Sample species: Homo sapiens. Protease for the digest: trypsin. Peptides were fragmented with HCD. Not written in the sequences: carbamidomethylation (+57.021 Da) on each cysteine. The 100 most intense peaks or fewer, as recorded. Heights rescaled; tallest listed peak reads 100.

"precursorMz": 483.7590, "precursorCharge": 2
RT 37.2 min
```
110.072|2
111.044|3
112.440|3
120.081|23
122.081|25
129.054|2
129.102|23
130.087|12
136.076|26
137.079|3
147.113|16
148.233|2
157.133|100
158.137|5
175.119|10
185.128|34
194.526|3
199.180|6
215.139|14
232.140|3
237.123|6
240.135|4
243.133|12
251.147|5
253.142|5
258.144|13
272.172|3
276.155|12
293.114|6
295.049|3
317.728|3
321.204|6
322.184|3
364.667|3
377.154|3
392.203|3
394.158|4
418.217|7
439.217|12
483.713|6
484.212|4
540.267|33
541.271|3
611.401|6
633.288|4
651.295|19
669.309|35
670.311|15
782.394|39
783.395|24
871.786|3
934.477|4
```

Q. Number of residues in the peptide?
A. 8 residues.

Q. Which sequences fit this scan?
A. ALIETYQ(+0.98)K
Probability: 99%

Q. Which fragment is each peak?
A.
129.102 y1-18
130.087 y1-17
136.076 immonium Y
137.079 immonium Y 13C
147.113 y1
157.133 a2
158.137 a2 13C
185.128 b2
215.139 int(IE-28)
243.133 int(IE)
258.144 y2-18
276.155 y2
293.114 int(YQ(+0.98))
394.158 int(ETY)
439.217 y3
540.267 y4
541.271 y4 13C
651.295 y5-18
669.309 y5
670.311 y5 13C
782.394 y6
783.395 y6 13C

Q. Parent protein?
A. Outer kinetochore KNL1 complex subunit KNL1 (KNL1, Q8NG31), residues 1763 to 1770.

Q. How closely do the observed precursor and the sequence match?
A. The calculated m/z equals 483.7608; accordingly, the error equals -3.6 ppm.